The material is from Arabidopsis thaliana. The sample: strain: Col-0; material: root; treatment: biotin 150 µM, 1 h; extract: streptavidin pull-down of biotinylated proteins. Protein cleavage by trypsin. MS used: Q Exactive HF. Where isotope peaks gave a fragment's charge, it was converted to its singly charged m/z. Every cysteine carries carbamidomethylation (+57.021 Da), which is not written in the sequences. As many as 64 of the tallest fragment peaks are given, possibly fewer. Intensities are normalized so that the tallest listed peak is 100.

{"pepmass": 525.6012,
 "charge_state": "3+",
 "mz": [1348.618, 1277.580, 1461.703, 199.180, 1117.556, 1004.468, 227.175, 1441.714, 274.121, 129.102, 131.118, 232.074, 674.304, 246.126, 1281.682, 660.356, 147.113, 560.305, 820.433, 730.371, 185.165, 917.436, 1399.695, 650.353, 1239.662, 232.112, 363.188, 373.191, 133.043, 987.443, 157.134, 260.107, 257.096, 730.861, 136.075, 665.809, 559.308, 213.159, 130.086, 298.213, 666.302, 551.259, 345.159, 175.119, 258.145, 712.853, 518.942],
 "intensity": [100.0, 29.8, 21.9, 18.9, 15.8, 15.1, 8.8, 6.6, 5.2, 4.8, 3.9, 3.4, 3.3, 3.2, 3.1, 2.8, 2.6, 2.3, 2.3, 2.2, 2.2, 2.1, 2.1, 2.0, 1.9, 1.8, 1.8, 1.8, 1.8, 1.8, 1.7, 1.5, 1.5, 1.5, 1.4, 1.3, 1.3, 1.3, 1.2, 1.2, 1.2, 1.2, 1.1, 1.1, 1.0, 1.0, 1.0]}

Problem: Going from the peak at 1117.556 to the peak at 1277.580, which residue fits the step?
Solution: Gap 160.024: cysteine (C) with carbamidomethylation, residue mass 160.031.

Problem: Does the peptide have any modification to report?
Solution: None.

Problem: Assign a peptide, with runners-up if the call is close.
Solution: LLACISSRPGQCGR (prob. 0.99)

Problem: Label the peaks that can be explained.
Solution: 133.043 Imm-C(cam), 175.119 y1, 199.180 a2, 227.175 b2, 232.074 internal AC, 246.126 internal CI-CO, 274.121 internal CI, 298.213 b3, 345.159 internal LAC, 665.809 y12-H2O++, 666.302 y12-NH3++, 674.304 y6, 917.436 y8, 987.443 y9-NH3, 1004.468 y9, 1117.556 y10, 1277.580 y11, 1348.618 y12, 1461.703 y13

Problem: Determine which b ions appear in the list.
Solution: b2 and b3.

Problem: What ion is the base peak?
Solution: Peak at m/z 1348.618, assigned y12: the last 12 residues (ACISSRPGQCGR), charge 1+.